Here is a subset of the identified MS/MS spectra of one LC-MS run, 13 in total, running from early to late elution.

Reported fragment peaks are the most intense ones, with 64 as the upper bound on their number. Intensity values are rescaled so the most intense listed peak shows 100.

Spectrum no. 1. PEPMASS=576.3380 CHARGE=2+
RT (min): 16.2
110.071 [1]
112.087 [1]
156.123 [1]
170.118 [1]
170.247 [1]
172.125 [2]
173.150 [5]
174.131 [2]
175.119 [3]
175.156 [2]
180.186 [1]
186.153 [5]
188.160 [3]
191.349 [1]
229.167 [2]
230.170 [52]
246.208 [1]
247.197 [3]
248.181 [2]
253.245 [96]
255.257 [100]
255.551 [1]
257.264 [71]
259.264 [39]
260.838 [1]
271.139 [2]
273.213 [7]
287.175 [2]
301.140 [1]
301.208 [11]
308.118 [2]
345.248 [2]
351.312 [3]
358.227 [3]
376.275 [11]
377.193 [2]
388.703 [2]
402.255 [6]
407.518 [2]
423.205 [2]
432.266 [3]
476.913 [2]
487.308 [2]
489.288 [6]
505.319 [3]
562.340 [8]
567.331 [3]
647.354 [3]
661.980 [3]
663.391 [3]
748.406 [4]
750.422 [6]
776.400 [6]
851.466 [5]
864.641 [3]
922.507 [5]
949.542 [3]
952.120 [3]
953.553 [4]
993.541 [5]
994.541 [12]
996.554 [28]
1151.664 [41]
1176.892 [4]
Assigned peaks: {"y1+ +K[+229.1629]": 376.28, "y2+ +E": 505.32, "y3+ +G": 562.34, "y4+ +T": 663.39, "y5+ +S": 750.42, "y6+ +T": 851.47, "b1+ +[+229.1629]-A": 301.21, "b2+ +T": 402.26, "b3+ +S": 489.29, "b5+ +TG": 647.35, "b6+ +E": 776.40, "y2-H2O+": 487.31, "a1+": 273.21, "a6+": 748.41, "prec-H2O++": 567.33, "prec+": 1151.66, "whole tag": 230.17}
Peptide call: [+229.1629]-ATSTGEK[+229.1629]
Certainty: fairly confident

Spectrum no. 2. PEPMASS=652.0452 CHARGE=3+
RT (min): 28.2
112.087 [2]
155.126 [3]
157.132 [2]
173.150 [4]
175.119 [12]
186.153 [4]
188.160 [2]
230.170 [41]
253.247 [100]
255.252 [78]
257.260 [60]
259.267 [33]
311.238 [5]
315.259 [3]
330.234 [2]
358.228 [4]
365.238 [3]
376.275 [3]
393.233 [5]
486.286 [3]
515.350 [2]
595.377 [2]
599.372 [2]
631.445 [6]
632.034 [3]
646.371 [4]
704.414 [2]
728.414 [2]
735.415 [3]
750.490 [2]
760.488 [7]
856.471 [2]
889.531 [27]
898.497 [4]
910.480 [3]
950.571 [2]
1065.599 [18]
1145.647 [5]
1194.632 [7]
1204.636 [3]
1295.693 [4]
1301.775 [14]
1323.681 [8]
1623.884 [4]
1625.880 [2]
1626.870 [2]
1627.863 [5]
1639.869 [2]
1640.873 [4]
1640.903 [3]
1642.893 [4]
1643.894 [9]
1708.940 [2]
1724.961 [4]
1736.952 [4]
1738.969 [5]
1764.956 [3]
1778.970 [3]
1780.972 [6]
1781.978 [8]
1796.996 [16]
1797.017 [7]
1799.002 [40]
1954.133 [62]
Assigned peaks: {"y1+ +R": 175.12, "y3+ +VK[+229.1629]": 631.45, "y4+ +E": 760.49, "y5+ +E": 889.53, "y8+ +AED": 1204.64, "b1+ +[+229.1629]-Y": 393.23, "b2+ +K[+229.1629]": 750.49, "b4+ +AE": 950.57, "b5+ +D": 1065.60, "b6+ +E": 1194.63, "b7+ +E": 1323.68, "y2-NH3+": 515.35, "a1+": 365.24, "a7+": 1295.69, "prec-NH3+++": 646.37, "prec+": 1954.13, "imm. R-NH3": 112.09, "whole tag": 230.17}
Peptide call: [+229.1629]-YK[+229.1629]AEDEEVK[+229.1629]R
Certainty: confident

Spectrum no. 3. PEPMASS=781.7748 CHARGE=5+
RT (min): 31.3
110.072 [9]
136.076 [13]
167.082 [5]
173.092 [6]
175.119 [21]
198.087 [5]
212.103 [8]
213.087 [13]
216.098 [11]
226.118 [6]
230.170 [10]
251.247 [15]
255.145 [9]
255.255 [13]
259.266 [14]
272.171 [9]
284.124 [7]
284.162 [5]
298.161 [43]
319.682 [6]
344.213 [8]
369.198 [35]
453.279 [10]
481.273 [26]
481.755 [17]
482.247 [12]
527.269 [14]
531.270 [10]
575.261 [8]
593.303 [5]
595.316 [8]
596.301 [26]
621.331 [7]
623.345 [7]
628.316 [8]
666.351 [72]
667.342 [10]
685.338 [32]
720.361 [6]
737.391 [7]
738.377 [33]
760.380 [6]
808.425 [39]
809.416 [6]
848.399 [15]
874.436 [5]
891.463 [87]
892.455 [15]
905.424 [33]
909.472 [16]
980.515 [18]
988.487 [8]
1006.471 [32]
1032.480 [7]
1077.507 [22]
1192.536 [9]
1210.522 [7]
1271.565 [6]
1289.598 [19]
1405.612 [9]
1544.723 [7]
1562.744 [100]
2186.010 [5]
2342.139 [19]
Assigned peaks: {"y1+ +R": 175.12, "y5+": 527.27, "y6+ +T": 628.32, "y7+ +G": 685.34, "y8+ +Y": 848.40, "y9+ +G": 905.42, "y10+ +T": 1006.47, "y11+ +A": 1077.51, "b1+ +[+229.1629]-N": 344.21, "b2+ +H": 481.27, "b3+ +N": 595.32, "b3++": 298.16, "b4+ +A": 666.35, "b5+ +A": 737.39, "b5++": 369.20, "b6+ +A": 808.43, "b7+ +T": 909.47, "b8+ +A": 980.52, "b5-NH3+": 720.36, "b7-H2O+": 891.46, "b7-NH3+": 892.46, "b8-H2O++": 481.76, "b8-NH3++": 482.25, "a2+": 453.28, "internal AT": 173.09, "internal NT-H2O": 198.09, "internal NP": 212.10, "internal NT": 216.10, "imm. H": 110.07, "imm. Y": 136.08, "whole tag": 230.17}
Peptide call: [+229.1629]-NHNAAATAVNTLGQGQNHTTGTGGNPNATGYGTGGTHR
Certainty: fairly confident

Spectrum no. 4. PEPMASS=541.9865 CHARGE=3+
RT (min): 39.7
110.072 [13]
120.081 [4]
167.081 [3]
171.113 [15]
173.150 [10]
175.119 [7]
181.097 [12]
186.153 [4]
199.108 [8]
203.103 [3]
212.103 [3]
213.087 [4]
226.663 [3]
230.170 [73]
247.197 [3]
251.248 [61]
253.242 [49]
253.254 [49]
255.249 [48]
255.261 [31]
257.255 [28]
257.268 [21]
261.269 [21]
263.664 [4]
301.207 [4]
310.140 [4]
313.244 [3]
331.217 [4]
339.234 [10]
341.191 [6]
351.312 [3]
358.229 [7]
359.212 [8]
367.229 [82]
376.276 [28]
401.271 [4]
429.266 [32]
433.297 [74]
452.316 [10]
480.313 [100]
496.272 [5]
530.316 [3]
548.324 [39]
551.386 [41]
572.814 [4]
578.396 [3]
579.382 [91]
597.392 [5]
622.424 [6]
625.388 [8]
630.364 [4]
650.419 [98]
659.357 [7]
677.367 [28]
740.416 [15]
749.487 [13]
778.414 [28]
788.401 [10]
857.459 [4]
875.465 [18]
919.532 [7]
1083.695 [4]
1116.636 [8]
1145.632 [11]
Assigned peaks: {"y1+ +K[+229.1629]": 376.28, "y2+ +G": 433.30, "y3+ +D": 548.32, "y4+ +E": 677.37, "y5+ +T": 778.41, "y6+ +P": 875.47, "b1+ +[+229.1629]-H": 367.23, "b2+ +L": 480.31, "b3+ +V": 579.38, "b4+ +A": 650.42, "b5+ +V": 749.49, "y3-H2O+": 530.32, "y4-H2O+": 659.36, "y6-H2O+": 857.46, "a1+": 339.23, "a2+": 452.32, "a3+": 551.39, "a4+": 622.42, "internal VA": 171.11, "internal PT-H2O": 181.10, "internal PT": 199.11, "imm. H": 110.07, "whole tag": 230.17}
Peptide call: [+229.1629]-HLVAVPTEDGK[+229.1629]
Certainty: confident

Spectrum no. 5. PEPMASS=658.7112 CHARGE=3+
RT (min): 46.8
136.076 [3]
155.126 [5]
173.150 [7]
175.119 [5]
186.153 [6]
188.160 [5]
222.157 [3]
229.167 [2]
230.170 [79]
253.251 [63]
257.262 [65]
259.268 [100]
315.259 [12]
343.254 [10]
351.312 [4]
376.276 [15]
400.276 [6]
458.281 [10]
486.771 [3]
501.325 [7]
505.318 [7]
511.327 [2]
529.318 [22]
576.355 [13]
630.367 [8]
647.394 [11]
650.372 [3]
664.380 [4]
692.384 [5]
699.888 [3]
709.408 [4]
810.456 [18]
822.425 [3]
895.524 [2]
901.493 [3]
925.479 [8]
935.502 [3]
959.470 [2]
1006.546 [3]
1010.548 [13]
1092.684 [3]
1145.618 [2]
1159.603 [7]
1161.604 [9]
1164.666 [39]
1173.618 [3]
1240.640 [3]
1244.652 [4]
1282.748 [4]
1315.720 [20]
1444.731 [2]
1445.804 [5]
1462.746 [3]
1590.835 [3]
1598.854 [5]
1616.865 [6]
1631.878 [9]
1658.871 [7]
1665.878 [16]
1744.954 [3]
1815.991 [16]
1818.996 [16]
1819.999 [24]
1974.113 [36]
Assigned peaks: {"y1+ +K[+229.1629]": 376.28, "y2+ +E": 505.32, "y3+ +A": 576.36, "y4+ +A": 647.39, "y5+ +Y": 810.46, "y6+ +D": 925.48, "y7+ +K[+229.1629]": 1282.75, "y8+ +Y": 1445.80, "y10+ +GE": 1631.88, "b1+ +[+229.1629]-L": 343.25, "b2+ +G": 400.28, "b3+ +E": 529.32, "b4+ +Y": 692.38, "b6+ +K[+229.1629]D": 1164.67, "b8++ +YA": 699.89, "b10+ +AE": 1598.85, "y4-NH3+": 630.37, "a1+": 315.26, "a3+": 501.33, "prec+": 1974.11, "internal EYK[+229.1629]": 650.37, "imm. Y": 136.08, "whole tag": 230.17}
Peptide call: [+229.1629]-LGEYK[+229.1629]DYAAEK[+229.1629]
Certainty: confident

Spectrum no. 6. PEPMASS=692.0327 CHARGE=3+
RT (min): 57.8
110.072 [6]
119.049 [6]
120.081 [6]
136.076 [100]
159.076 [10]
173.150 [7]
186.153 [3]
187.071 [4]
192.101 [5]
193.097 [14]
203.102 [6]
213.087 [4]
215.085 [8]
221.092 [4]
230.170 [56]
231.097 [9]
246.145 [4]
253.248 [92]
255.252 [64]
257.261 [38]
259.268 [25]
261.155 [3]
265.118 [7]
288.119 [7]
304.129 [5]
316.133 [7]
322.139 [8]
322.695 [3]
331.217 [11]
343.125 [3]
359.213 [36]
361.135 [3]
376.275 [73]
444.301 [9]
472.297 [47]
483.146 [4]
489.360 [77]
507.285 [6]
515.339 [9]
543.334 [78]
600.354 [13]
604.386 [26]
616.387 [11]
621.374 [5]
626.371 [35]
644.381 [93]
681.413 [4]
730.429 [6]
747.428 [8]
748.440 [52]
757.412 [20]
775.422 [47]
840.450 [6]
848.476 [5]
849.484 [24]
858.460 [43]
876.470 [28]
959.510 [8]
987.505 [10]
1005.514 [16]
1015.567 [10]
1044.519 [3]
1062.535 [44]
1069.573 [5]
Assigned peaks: {"y1+ +K[+229.1629]": 376.28, "y2+ +L": 489.36, "y3+ +D": 604.39, "y5+ +GS": 748.44, "y6+ +T": 849.48, "y8+ +GY": 1069.57, "b1+ +[+229.1629]-E": 359.21, "b2+ +L": 472.30, "b3+ +A": 543.33, "b4+ +T": 644.38, "b5+ +M": 775.42, "b6+ +T": 876.47, "b7+ +E": 1005.51, "b8+ +G": 1062.54, "y5-H2O+": 730.43, "b4-H2O+": 626.37, "b5-H2O+": 757.41, "b6-H2O+": 858.46, "b7-H2O+": 987.51, "b8-H2O+": 1044.52, "a1+": 331.22, "a2+": 444.30, "a3+": 515.34, "a4+": 616.39, "a5+": 747.43, "a6+": 848.48, "internal TG": 159.08, "internal EG": 187.07, "internal GY-CO": 193.10, "internal TE-CO": 203.10, "internal TE-H2O": 213.09, "internal GY": 221.09, "internal TE": 231.10, "internal YT": 265.12, "internal TEG": 288.12, "internal GYT-H2O": 304.13, "internal GYT": 322.14, "internal TGSD": 361.14, "imm. Y": 136.08, "whole tag": 230.17}
Peptide call: [+229.1629]-ELATMTEGYTGSDLK[+229.1629]
Certainty: confident

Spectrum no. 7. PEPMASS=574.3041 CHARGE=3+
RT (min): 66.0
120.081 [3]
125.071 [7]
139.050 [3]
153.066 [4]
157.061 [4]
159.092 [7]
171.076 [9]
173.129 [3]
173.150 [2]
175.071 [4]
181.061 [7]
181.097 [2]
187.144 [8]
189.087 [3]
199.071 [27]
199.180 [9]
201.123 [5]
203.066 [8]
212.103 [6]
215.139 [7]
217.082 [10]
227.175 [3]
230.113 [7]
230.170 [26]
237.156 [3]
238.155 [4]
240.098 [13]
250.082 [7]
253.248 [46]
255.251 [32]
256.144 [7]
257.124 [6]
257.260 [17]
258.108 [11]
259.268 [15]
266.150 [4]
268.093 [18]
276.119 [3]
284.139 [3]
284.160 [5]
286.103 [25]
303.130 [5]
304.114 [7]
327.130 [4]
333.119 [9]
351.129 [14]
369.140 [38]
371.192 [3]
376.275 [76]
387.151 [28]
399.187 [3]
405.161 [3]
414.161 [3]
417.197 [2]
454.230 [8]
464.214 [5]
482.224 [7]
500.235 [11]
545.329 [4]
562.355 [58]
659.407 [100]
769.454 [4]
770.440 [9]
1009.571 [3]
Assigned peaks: {"y1+ +K[+229.1629]": 376.28, "y2+ +W": 562.36, "y3+ +P": 659.41, "b2+ +[+42.0106]-SS": 217.08, "b3+ +S": 304.11, "b4+ +T": 405.16, "y2-NH3+": 545.33, "y4-H2O+": 769.45, "y4-NH3+": 770.44, "b2-H2O+": 199.07, "b3-H2O+": 286.10, "b4-H2O+": 387.15, "b5-H2O+": 500.24, "a2+": 189.09, "a3+": 276.12, "internal SS-H2O": 157.06, "internal IS-CO": 173.13, "internal SS": 175.07, "internal TL-CO": 187.14, "internal LI-CO": 199.18, "internal IS": 201.12, "internal SD": 203.07, "internal TQ-H2O": 212.10, "internal TL": 215.14, "internal LI": 227.18, "internal TQ": 230.11, "internal PW-CO": 256.14, "internal PW": 284.14, "internal ISDT": 417.20, "imm. W": 159.09, "whole tag": 230.17}
Peptide call: [+42.0106]-SSSTLISDTQPWK[+229.1629]
Certainty: confident

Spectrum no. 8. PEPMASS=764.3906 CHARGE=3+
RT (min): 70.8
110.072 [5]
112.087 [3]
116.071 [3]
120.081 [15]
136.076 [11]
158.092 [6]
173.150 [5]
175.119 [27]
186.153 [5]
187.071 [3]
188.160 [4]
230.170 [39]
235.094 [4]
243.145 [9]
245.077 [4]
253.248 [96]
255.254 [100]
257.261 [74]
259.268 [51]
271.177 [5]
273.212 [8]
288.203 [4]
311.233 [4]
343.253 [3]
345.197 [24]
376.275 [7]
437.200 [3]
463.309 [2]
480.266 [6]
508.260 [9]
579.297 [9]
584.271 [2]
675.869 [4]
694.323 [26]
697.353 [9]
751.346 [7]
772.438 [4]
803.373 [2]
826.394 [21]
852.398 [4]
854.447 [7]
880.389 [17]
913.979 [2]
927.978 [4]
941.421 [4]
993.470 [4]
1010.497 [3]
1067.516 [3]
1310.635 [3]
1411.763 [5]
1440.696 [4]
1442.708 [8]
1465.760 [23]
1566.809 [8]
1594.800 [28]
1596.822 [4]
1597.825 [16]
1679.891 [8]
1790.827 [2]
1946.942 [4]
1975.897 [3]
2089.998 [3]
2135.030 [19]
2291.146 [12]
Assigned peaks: {"y1+ +R": 175.12, "y2+ +I": 288.20, "y3+ +C[+45.9877]": 437.20, "y4+ +F": 584.27, "y5+ +L": 697.35, "y6+ +E": 826.39, "y7+ +D": 941.42, "y9+ +LK[+229.1629]": 1411.76, "y11+ +GE": 1597.83, "y14+ +YAD": 1946.94, "b1+ +[+229.1629]-D": 345.20, "b2+ +Y": 508.26, "b3+ +A": 579.30, "b4+ +D": 694.32, "b5+ +G": 751.35, "b6+ +E": 880.39, "b7+ +L": 993.47, "b8++ +K[+229.1629]": 675.87, "b9+ +D": 1465.76, "b10+ +E": 1594.80, "b11++ +L": 854.45, "b12++ +F": 927.98, "y1-NH3+": 158.09, "y2-NH3+": 271.18, "a2+": 480.27, "a6+": 852.40, "a10+": 1566.81, "prec+": 2291.15, "imm. R-NH3": 112.09, "imm. F": 120.08, "imm. Y": 136.08, "whole tag": 230.17}
Peptide call: [+229.1629]-DYADGELK[+229.1629]DELFC[+45.9877]IR
Certainty: fairly confident

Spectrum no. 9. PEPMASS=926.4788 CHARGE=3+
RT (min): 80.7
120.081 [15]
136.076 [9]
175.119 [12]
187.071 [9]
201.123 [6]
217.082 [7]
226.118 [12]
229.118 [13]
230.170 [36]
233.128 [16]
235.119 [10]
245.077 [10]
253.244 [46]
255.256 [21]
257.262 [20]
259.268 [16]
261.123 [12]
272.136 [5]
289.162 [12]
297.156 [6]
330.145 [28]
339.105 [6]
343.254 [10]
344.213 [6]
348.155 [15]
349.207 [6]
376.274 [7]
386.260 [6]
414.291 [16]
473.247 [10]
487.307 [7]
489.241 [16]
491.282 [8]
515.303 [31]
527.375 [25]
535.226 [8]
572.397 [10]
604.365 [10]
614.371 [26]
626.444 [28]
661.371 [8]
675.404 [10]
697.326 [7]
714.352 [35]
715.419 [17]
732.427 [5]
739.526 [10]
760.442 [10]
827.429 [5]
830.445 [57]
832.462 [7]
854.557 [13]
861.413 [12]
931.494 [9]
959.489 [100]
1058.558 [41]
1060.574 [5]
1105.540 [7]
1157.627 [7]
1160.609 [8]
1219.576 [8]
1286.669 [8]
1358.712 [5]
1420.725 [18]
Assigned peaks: {"y1+ +R": 175.12, "y2+ +N": 289.16, "y4+ +AE": 489.24, "y6+ +PQ": 714.35, "y10+": 1160.61, "y12+ +PY": 1420.73, "b2+ +[+229.1629]-GV": 386.26, "b3+ +E": 515.30, "b4+ +V": 614.37, "b5+ +T": 715.42, "b6+ +D": 830.45, "b7+ +E": 959.49, "b8+ +V": 1058.56, "b9+ +V": 1157.63, "b10+ +E": 1286.67, "y2-NH3+": 272.14, "y6-NH3+": 697.33, "a3+": 487.31, "a7+": 931.49, "internal VT": 201.12, "internal TD": 217.08, "internal PQ": 226.12, "internal VE": 229.12, "internal PY-CO": 233.13, "internal DE": 245.08, "internal PY": 261.12, "internal PQA": 297.16, "internal PYS-H2O": 330.15, "internal PYS": 348.16, "imm. F": 120.08, "imm. Y": 136.08, "whole tag": 230.17}
Peptide call: [+229.1629]-GVEVTDEVVEAPYSIVFPQAENR
Certainty: confident

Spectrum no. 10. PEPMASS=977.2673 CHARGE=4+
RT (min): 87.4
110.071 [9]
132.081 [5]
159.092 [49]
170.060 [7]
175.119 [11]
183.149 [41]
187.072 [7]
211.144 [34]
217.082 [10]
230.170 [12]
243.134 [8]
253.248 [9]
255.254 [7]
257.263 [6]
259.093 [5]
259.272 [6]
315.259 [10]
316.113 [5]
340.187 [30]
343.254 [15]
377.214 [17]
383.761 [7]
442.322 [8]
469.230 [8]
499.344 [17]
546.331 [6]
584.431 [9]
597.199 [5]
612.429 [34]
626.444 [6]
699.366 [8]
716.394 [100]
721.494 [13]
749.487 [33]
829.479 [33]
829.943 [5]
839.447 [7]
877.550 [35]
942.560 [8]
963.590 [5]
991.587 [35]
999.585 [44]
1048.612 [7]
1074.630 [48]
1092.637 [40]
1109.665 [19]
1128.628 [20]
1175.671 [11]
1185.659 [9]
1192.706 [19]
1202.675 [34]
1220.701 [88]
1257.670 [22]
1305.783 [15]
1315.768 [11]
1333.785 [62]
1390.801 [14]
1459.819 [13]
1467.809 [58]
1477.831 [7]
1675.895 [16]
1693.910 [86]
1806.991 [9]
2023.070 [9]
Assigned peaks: {"y1+ +R": 175.12, "y3+ +TT": 377.21, "y6+ +PLE": 716.39, "y7+ +L": 829.48, "y8+ +L": 942.56, "y9+ +G": 999.59, "y10+ +E": 1128.63, "y11+ +E": 1257.67, "y13+ +PL": 1467.81, "b1+ +[+229.1629]-I": 343.25, "b2+ +V": 442.32, "b3+ +G": 499.34, "b4+ +L": 612.43, "b5+ +H": 749.49, "b6+ +Q": 877.55, "b7+ +N": 991.59, "b8+ +T": 1092.64, "b9+ +Q": 1220.70, "b10+ +I": 1333.79, "b11+ +G": 1390.80, "b12+ +S": 1477.83, "b14+ +TD": 1693.91, "b15+ +I": 1806.99, "b17+ +TD": 2023.07, "y6-NH3+": 699.37, "b8-H2O+": 1074.63, "b9-H2O+": 1202.68, "b10-H2O+": 1315.77, "b12-H2O+": 1459.82, "b14-H2O+": 1675.90, "a1+": 315.26, "a4+": 584.43, "a5+": 721.49, "a7+": 963.59, "a9+": 1192.71, "a10+": 1305.78, "internal PL-CO": 183.15, "internal EG": 187.07, "internal PL": 211.14, "internal TD": 217.08, "internal LE": 243.13, "internal EE": 259.09, "internal EEG": 316.11, "internal EPL": 340.19, "internal EPLE": 469.23, "imm. H": 110.07, "imm. W": 159.09, "whole tag": 230.17}
Peptide call: [+229.1629]-IVGLHQNTQIGSTDITDTWEPLEEGLLPLETTR
Certainty: confident

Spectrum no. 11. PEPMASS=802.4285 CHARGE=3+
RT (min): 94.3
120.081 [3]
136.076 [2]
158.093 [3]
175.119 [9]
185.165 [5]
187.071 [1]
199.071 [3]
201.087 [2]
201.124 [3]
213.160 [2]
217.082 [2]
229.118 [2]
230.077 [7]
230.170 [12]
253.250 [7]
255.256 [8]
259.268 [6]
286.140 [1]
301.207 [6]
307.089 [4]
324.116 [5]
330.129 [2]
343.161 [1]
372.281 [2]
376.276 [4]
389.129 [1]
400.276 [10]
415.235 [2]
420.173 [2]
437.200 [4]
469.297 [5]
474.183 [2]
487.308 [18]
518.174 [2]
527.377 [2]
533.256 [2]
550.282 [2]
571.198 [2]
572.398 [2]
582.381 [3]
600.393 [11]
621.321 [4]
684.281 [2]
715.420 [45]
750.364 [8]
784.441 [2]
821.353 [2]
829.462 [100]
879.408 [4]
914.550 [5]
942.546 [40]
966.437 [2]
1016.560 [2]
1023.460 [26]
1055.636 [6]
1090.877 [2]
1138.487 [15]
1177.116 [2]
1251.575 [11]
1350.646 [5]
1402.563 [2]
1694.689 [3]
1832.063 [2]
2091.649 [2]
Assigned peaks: {"y1+ +R": 175.12, "y2+ +C[+45.9877]": 324.12, "y3+ +L": 437.20, "y4+ +L": 550.28, "y5+ +A": 621.32, "y6+ +E": 750.36, "y7+ +E": 879.41, "y8+ +S": 966.44, "y9+ +G": 1023.46, "y10+ +D": 1138.49, "y11+ +L": 1251.58, "y12+ +V": 1350.65, "b1+ +[+229.1629]-A": 301.21, "b2+ +V": 400.28, "b3+ +S": 487.31, "b4+ +I": 600.39, "b5+ +D": 715.42, "b6+ +N": 829.46, "b7+ +L": 942.55, "b8+ +L": 1055.64, "y1-NH3+": 158.09, "y2-NH3+": 307.09, "y3-NH3+": 420.17, "y4-NH3+": 533.26, "b3-H2O+": 469.30, "b4-H2O+": 582.38, "a2+": 372.28, "a4+": 572.40, "a7+": 914.55, "internal LV-CO": 185.17, "internal SE-H2O": 199.07, "internal EA": 201.09, "internal SI": 201.12, "internal LV": 213.16, "internal SE": 217.08, "internal ID": 229.12, "internal DN": 230.08, "internal LDG": 286.14, "internal EEA": 330.13, "internal IDN": 343.16, "internal DGSE": 389.13, "whole tag": 230.17}
Peptide call: [+229.1629]-AVSIDNLLVLDGSEEALLC[+45.9877]R
Certainty: fairly confident

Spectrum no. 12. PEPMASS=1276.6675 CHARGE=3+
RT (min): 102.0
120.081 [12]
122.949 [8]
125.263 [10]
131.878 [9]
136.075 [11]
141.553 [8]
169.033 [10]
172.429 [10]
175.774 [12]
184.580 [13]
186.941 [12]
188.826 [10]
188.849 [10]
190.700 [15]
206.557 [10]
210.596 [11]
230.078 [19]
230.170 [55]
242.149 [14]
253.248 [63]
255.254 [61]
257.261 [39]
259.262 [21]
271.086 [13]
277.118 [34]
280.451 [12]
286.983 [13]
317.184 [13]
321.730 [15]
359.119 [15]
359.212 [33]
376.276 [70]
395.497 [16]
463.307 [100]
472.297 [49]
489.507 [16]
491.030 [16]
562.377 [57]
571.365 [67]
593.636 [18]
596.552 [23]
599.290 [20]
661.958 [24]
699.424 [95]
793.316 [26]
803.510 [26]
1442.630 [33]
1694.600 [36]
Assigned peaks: {"y1+ +K[+229.1629]": 376.28, "y2+ +S": 463.31, "y3+ +V": 562.38, "b1+ +[+229.1629]-E": 359.21, "b2+ +I": 472.30, "b3+ +V": 571.37, "b4+ +Q": 699.42, "internal ND": 230.08, "internal LQ": 242.15, "internal FE": 277.12, "internal NDE": 359.12, "imm. F": 120.08, "imm. Y": 136.08, "whole tag": 230.17}
Peptide call: [+229.1629]-EIVQSTTNDEETLFEALYLNDELQQLVSK[+229.1629]
Certainty: fairly confident

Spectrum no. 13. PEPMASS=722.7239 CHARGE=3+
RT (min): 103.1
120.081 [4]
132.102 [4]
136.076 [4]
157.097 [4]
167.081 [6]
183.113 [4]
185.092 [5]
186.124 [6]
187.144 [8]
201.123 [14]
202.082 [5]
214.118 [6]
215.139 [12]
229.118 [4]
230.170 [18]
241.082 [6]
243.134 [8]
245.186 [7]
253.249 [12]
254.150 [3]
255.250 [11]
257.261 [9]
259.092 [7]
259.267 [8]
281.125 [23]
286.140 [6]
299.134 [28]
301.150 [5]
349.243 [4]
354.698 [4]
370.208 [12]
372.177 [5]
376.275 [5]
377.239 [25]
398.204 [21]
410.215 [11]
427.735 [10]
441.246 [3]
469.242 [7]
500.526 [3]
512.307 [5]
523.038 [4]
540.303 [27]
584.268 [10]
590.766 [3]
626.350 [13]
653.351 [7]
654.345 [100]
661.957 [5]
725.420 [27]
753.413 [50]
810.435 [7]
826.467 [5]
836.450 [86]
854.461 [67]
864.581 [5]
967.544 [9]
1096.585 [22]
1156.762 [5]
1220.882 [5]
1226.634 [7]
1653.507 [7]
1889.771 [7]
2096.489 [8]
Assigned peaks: {"y1+ +L": 132.10, "y2+ +L": 245.19, "b1+ +[+229.1629]-F": 377.24, "b2+ +Y": 540.30, "b3+ +N": 654.35, "b4+ +V": 753.41, "b5+ +T": 854.46, "b6+ +I": 967.54, "b7+ +E": 1096.59, "y8-H2O+": 810.44, "b5-H2O+": 836.45, "a1+": 349.24, "a2+": 512.31, "a3+": 626.35, "a4+": 725.42, "a5+": 826.47, "internal PS-CO": 157.10, "internal PS-H2O": 167.08, "internal VT-H2O": 183.11, "internal PS": 185.09, "internal NV-CO": 186.12, "internal TI-CO": 187.14, "internal VT": 201.12, "internal SN": 202.08, "internal NV": 214.12, "internal TI": 215.14, "internal DL": 229.12, "internal EE-H2O": 241.08, "internal IE": 243.13, "internal EE": 259.09, "internal PSN-H2O": 281.13, "internal VAD": 286.14, "internal PSN": 299.13, "internal SNV": 301.15, "internal IEE": 372.18, "internal PSNV": 398.20, "internal PSNVA": 469.24, "internal PSNVAD": 584.27, "imm. F": 120.08, "imm. Y": 136.08, "whole tag": 230.17}
Peptide call: [+229.1629]-FYNVTIEELPSNVADLL
Certainty: confident

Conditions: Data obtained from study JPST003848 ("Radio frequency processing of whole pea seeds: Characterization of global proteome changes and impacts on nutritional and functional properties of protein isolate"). Source organism: Lathyrus oleraceus subsp. oleraceus. Conditions of this sample: material: seed protein isolate. enzyme=trypsin. Note that the instrument was Q Exactive.